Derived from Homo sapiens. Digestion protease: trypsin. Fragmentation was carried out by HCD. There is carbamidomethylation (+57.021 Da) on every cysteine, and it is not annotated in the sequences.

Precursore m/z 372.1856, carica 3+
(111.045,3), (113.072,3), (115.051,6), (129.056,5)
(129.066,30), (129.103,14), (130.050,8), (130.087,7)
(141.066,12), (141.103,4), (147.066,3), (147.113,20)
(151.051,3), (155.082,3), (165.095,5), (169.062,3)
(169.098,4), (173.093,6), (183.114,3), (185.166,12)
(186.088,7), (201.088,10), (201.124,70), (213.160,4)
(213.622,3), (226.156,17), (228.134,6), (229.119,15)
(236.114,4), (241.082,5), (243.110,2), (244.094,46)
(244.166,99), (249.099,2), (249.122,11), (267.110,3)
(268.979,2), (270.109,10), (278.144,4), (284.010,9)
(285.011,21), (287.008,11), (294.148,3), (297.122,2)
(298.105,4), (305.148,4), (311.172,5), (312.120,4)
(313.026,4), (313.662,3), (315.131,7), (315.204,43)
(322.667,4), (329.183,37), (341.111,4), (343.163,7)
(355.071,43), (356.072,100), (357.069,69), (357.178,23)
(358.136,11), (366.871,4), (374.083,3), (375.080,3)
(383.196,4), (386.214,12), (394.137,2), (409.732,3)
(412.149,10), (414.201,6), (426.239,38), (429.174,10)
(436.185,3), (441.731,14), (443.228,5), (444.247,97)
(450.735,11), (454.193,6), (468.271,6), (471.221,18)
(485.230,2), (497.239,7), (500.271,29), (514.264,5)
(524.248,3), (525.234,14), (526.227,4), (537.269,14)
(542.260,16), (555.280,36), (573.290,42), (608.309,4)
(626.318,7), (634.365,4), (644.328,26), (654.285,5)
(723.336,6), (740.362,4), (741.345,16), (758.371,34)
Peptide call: GADINAEEAPK
Chance of being right: 99%
Elemental formula: C46H75N13O19
Calculated mass: 1113.5302 Da
Observed mass: 1113.535 Da
Residues whose order the peaks leave open: G1-A2
Fragment ions: 129.066 is b_2, 129.103 is y_1-H2O, 130.087 is y_1-NH3, 141.103 is int AP-CO, 147.113 is y_1, 169.098 is int AP, 173.093 is int AE-CO, 186.088 is int NA, 201.088 is int AE, 201.124 is int DI-CO, 213.622 is y_4-H2O++, 226.156 is y_2-H2O, 228.134 is int IN, 229.119 is int DI, 244.094 is b_3, 244.166 is y_2, 278.144 is y_5-H2O++, 297.122 is int NAE-H2O, 313.662 is y_6-H2O++, 315.131 is int NAE, 315.204 is y_3, 322.667 is y_6++, 329.183 is a_4, 343.163 is int DIN, 357.178 is b_4, 414.201 is int ADIN, 426.239 is y_4-H2O, 443.228 is a_5, 444.247 is y_4, 454.193 is b_5-NH3, 471.221 is b_5, 485.230 is y_9-NH3++, 514.264 is a_6, 524.248 is b_6-H2O, 525.234 is b_6-NH3, 542.260 is b_6, 555.280 is y_5-H2O, 573.290 is y_5, 626.318 is y_6-H2O, 644.328 is y_6, 740.362 is y_7-H2O, 741.345 is y_7-NH3, 758.371 is y_7